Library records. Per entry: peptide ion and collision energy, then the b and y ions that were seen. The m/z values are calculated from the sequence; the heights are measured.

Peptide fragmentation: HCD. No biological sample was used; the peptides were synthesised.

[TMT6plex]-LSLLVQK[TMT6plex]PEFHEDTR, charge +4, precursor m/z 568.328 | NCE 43
175.119; 13 y1
276.167; 100 y2
329.151; 10 y5²⁺
343.254; 17 b1
391.194; 7 y3
402.685; 2 y6²⁺
430.286; 47 b2
515.733; 1 y8²⁺
520.236; 10 y4
543.370; 58 b3
584.359; 1 b11³⁺
620.923; 7 b7²⁺
656.454; 35 b4
657.295; 7 y5
694.362; 3 y9²⁺
733.971; 4 b9²⁺
755.523; 7 b5
758.391; 1 y10²⁺
804.363; 6 y6
807.925; 1 y11²⁺
883.581; 2 b6
933.406; 2 y7
1030.459; 9 y8

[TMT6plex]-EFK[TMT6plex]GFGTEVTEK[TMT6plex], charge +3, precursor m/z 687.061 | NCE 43
359.213; 88 b1
376.276; 100 y1
432.273; 18 b3²⁺
460.784; 24 b4²⁺
505.318; 50 y2
506.281; 29 b2
534.318; 18 b5²⁺
562.829; 28 b6²⁺
606.366; 78 y3
613.353; 28 b7²⁺
677.874; 64 b8²⁺
705.434; 32 y4
727.408; 13 b9²⁺
777.451; 5 y10²⁺
777.932; 8 b10²⁺
834.477; 13 y5
842.453; 4 b11²⁺
850.985; 8 y11²⁺
863.539; 8 b3
920.561; 7 b4
935.525; 9 y6
992.546; 16 y7
1067.629; 4 b5
1124.651; 3 b6
1139.615; 4 y8
1196.636; 17 y9
1225.698; 4 b7
1354.741; 9 b8

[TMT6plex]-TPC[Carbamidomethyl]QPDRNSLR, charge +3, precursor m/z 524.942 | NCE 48
175.119; 82 y1
288.203; 8 y2
323.193; 20 y5²⁺
331.218; 100 b1
375.235; 13 y3
429.233; 6 y7²⁺
489.278; 22 y4
493.262; 2 y8²⁺
542.774; 5 b7²⁺
573.278; 3 y9²⁺
588.301; 21 b3
599.795; 2 b8²⁺
621.804; 16 y10²⁺
643.311; 3 b9²⁺
645.379; 4 y5
699.854; 2 b10²⁺
716.360; 8 b4
928.440; 3 b6

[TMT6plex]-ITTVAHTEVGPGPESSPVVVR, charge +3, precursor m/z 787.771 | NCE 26
175.119; 6 y1
274.187; 2 y2
343.254; 4 b1
373.256; 2 y3
426.761; 26 b6²⁺
477.285; 37 b7²⁺
485.272; 9 y9²⁺
541.806; 100 b8²⁺
562.309; 52 y11²⁺
569.377; 6 y5
590.820; 26 y12²⁺
591.340; 96 b9²⁺
619.851; 87 b10²⁺
640.354; 6 y13²⁺
644.418; 7 b4
656.409; 6 y6
668.377; 6 b11²⁺
696.888; 26 b12²⁺
715.455; 28 b5
743.441; 11 y7
745.414; 2 b13²⁺
755.399; 6 y15²⁺
809.936; 6 b14²⁺
823.928; 6 y16²⁺
852.514; 9 b6
853.452; 4 b15²⁺
872.484; 2 y8
896.968; 4 b16²⁺
953.562; 4 b7
969.536; 26 y9
995.028; 4 b18²⁺
1026.558; 11 y10
1044.562; 4 b19²⁺
1082.604; 7 b8
1094.097; 6 b20²⁺
1123.611; 61 y11
1180.632; 76 y12
1238.694; 17 b10
1279.700; 22 y13
1408.743; 9 y14
1509.791; 7 y15

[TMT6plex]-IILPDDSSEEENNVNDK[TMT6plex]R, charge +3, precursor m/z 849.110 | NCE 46
175.119; 22 y1
266.692; 20 y2²⁺
343.254; 100 b1
456.338; 64 b2
532.377; 32 y2
544.804; 2 y7²⁺
569.422; 40 b3
647.404; 2 y3
673.847; 1 y9²⁺
761.447; 3 y4
781.502; 5 b5
860.515; 2 y5
896.529; 6 b6
974.558; 1 y6
983.561; 1 b7
1088.601; 2 y7
1217.644; 1 y8

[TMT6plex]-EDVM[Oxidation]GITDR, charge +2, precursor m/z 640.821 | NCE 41
175.119; 100 y1
290.146; 13 y2
359.213; 20 b1
391.194; 6 y3
474.240; 81 b2
504.278; 3 y4
561.299; 14 y5
573.308; 30 b3
720.344; 5 b4
777.365; 8 b5
807.403; 3 y7
890.449; 2 b6
1106.524; 2 b8

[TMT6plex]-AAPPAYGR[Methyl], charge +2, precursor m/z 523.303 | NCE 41
189.135; 62 y1
246.156; 5 y2
301.207; 68 b1
372.244; 100 b2
469.297; 11 b3
480.257; 10 y4
577.309; 16 y5
637.387; 34 b5
674.362; 40 y6
745.399; 17 y7
800.450; 8 b6

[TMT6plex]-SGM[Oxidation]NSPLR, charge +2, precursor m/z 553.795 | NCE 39
175.119; 100 y1
317.202; 15 b1
374.224; 10 b2
385.256; 20 y3
472.288; 10 y4
521.259; 7 b3
586.331; 15 y5
635.302; 7 b4
722.334; 15 b5
790.388; 2 y7
932.471; 5 b7

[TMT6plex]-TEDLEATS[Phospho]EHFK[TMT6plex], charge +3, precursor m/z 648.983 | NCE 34
330.705; 73 y3²⁺
376.276; 65 y1
395.226; 15 y4²⁺
460.260; 5 b2
478.726; 3 y5²⁺
523.344; 100 y2
564.768; 4 y7²⁺
575.287; 43 b3
660.403; 30 y3
685.831; 2 y9²⁺
688.371; 23 b4
711.803; 2 b10²⁺
789.446; 6 y4
817.414; 41 b5
888.451; 26 b6
989.499; 4 b7

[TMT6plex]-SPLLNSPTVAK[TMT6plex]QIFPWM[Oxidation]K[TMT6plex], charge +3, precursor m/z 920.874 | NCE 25
317.202; 50 b1
806.443; 50 y4
848.014; 25 b12²⁺
904.556; 50 b13²⁺
953.512; 25 y5
978.090; 100 b14²⁺
1222.711; 75 y17²⁺

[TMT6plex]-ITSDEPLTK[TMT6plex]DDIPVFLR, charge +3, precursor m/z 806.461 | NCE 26
175.119; 14 y1
343.254; 14 b1
631.393; 11 y5
646.361; 29 b4
716.922; 4 y10²⁺
722.427; 7 b9²⁺
744.477; 46 y6
775.404; 21 b5
779.940; 29 b10²⁺
821.990; 32 y12²⁺
837.454; 100 b11²⁺
859.504; 14 y7
886.511; 43 y13²⁺
893.996; 25 b12²⁺
987.541; 4 y15²⁺
992.056; 7 b14²⁺
1038.065; 21 y16²⁺
1065.590; 11 b15²⁺
1122.132; 14 b16²⁺

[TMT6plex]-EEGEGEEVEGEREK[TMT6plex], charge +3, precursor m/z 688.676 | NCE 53
359.213; 100 b1
376.276; 64 y1
395.735; 2 y4²⁺
424.245; 10 y5²⁺
488.255; 53 b2
505.318; 33 y2
538.301; 2 y7²⁺
545.277; 39 b3
661.419; 4 y3
674.319; 48 b4
731.341; 49 b5
847.484; 5 y5
860.383; 44 b6
976.526; 3 y6
989.426; 19 b7
1075.594; 3 y7
1088.495; 2 b8
1217.537; 1 b9

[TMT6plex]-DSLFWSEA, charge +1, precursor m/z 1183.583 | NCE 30
345.197; 19 b1
432.229; 19 b2
492.209; 2 y4
545.313; 54 b3
692.382; 100 b4
878.461; 53 b5
965.493; 30 b6
1094.536; 30 b7